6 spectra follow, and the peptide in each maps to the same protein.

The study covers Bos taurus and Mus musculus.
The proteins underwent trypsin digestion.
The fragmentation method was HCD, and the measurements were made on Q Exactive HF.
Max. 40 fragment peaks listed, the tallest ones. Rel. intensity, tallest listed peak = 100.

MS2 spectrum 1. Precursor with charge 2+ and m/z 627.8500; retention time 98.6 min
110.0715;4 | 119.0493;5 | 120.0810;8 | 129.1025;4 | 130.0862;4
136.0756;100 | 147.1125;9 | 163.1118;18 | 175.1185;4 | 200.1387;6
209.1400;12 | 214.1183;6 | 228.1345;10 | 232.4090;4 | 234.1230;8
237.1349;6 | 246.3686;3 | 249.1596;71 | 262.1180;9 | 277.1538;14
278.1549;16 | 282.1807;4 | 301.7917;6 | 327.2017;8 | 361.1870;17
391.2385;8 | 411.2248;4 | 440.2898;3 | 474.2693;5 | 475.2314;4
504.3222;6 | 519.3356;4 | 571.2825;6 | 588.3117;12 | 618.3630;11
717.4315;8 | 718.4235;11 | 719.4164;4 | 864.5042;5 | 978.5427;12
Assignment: YLNFVNLIMK
Estimated probability: 99%
Fragment assignments:
120.0810 imm. F
129.1025 y1-H2O
130.0862 y1-NH3
136.0756 imm. Y
147.1125 y1
200.1387 internal-LN-CO
214.1183 internal-VN
228.1345 internal-LN
234.1230 internal-NF-CO
249.1596 a2
262.1180 internal-NF
277.1538 b2
278.1549 y2
327.2017 internal-VNL
361.1870 internal-NFV
391.2385 y3
474.2693 internal-LNFV
475.2314 internal-NFVN
504.3222 y4
618.3630 y5
717.4315 y6
864.5042 y7
978.5427 y8

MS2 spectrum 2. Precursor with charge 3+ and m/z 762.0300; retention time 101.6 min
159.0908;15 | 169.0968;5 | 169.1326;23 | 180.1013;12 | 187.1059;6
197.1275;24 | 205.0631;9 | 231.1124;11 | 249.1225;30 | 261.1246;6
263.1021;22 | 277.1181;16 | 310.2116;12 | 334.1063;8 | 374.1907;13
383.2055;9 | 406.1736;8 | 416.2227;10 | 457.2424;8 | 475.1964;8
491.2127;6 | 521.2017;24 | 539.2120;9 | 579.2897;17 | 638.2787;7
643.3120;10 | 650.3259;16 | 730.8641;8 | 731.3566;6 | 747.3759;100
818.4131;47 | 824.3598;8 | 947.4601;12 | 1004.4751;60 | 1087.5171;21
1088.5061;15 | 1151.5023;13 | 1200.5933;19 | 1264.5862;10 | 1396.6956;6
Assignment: EFFDVWPVLM(+15.99)GEAPAYSGPR
Estimated probability: 99%
Fragment assignments:
159.0908 imm. W
169.0968 internal-AP
169.1326 internal-PV-CO
197.1275 internal-PV
205.0631 internal-M(+15.99)G
249.1225 a2
261.1246 internal-LM(+15.99)
263.1021 internal-FD
277.1181 b2
310.2116 internal-PVL
334.1063 internal-M(+15.99)GE
374.1907 y7++
383.2055 internal-VWP
406.1736 b3-H2O
416.2227 y4
521.2017 b4-H2O
539.2120 b4
579.2897 y5
638.2787 b5
643.3120 internal-PVLM(+15.99)GE
650.3259 y6
730.8641 y14++
747.3759 y7
818.4131 y8
824.3598 b6
947.4601 y9
1004.4751 y10
1087.5171 y11-CH4SO
1151.5023 y11
1200.5933 y12-CH4SO
1264.5862 y12

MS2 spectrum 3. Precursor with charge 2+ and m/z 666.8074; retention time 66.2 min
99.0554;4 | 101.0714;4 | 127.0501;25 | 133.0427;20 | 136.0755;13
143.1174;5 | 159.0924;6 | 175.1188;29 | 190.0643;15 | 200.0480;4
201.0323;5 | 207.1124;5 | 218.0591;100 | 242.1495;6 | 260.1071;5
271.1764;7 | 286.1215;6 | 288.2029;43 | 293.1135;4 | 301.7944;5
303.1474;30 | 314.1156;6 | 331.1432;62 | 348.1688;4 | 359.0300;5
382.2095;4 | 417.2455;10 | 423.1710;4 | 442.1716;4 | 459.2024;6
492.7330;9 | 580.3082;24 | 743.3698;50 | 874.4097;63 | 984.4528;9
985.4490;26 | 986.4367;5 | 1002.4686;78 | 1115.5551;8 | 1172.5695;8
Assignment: C(+57.02)GIQMYYELR
Estimated probability: 99%
Fragment assignments:
101.0714 imm. Q
133.0427 a1
136.0755 imm. Y
175.1188 y1
190.0643 a2
200.0480 b2-H2O
218.0591 b2
242.1495 internal-IQ
260.1071 internal-QM
271.1764 y2-NH3
288.2029 y2
293.1135 internal-YE
303.1474 a3
331.1432 b3
417.2455 y3
423.1710 internal-QMY
442.1716 b4-NH3
459.2024 b4
492.7330 y7-H2O++
580.3082 y4
743.3698 y5
874.4097 y6
984.4528 y7-H2O
985.4490 y7-NH3
1002.4686 y7
1115.5551 y8
1172.5695 y9

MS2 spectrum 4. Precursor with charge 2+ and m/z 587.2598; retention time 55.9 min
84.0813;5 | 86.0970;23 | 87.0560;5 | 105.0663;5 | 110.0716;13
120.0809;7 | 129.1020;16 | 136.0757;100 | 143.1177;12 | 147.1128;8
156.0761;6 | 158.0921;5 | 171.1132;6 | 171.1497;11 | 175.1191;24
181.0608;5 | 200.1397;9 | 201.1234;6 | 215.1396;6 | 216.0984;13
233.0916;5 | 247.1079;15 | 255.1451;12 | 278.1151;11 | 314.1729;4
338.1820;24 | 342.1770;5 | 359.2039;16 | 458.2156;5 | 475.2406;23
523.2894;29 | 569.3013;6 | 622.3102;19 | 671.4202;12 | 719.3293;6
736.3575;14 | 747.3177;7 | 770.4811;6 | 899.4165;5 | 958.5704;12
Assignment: (-17.03)-QYYNFHYR
Estimated probability: 99%
Fragment assignments:
87.0560 imm. N
110.0716 imm. H
120.0809 imm. F
136.0757 imm. Y
158.0921 y1-NH3
175.1191 y1
247.1079 a2
278.1151 internal-YN
338.1820 y2
458.2156 y3-NH3
475.2406 y3
622.3102 y4
719.3293 y5-NH3
736.3575 y5
899.4165 y6

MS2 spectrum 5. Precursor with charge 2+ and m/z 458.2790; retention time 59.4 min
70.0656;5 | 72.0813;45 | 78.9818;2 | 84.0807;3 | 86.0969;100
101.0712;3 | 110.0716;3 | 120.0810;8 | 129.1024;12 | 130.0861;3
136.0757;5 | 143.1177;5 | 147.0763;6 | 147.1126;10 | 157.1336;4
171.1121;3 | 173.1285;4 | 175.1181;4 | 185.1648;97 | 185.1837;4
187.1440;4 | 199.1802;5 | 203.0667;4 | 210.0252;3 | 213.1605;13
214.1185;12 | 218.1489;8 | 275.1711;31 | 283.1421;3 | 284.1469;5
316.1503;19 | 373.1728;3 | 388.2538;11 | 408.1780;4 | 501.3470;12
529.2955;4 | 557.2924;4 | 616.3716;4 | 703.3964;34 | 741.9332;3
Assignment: VISDLLGAK
Estimated probability: 99%
Fragment assignments:
72.0813 imm. V
84.0807 imm. K-NH3
86.0969 imm. L/I
129.1024 y1-H2O
130.0861 y1-NH3
143.1177 internal-LG-CO
147.1126 y1
171.1121 internal-LG
185.1648 a2
203.0667 internal-SD
213.1605 b2
218.1489 y2
275.1711 y3
316.1503 internal-ISD
388.2538 y4
501.3470 y5
616.3716 y6
703.3964 y7

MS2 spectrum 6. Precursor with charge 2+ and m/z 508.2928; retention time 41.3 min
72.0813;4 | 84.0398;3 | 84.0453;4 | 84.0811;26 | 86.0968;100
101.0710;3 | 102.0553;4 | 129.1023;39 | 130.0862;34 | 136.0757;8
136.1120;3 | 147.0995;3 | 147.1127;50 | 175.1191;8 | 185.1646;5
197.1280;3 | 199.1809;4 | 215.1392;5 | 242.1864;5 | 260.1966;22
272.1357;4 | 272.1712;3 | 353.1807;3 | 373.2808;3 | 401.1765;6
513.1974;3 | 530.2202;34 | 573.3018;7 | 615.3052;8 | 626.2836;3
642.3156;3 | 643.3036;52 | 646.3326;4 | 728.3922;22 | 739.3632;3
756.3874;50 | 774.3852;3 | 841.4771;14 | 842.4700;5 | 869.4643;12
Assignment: RDEEILLK
Estimated probability: 99%
Fragment assignments:
84.0453 imm. E-H2O
84.0811 imm. K-NH3
86.0968 imm. L/I
102.0553 imm. E
129.1023 y1-H2O
130.0862 y1-NH3
147.1127 y1
242.1864 y2-H2O
260.1966 y2
272.1357 b2
373.2808 y3
401.1765 b3
513.1974 b4-NH3
530.2202 b4
615.3052 a5
626.2836 b5-NH3
643.3036 b5
728.3922 a6
739.3632 b6-NH3
756.3874 b6
841.4771 a7
869.4643 b7

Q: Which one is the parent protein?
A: Rod cGMP-specific 3',5'-cyclic phosphodiesterase subunit alpha (Pde6a, P27664, Mus musculus).

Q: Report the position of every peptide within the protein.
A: QYYNFHYR (22-29), VISDLLGAK (32-40), RDEEILLK (206-213), YLNFVNLIMK (214-223), EFFDVWPVLMGEAPAYSGPR (287-306), CGIQMYYELR (521-530).

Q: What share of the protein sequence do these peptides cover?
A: Covered residues: 65/859 (8%).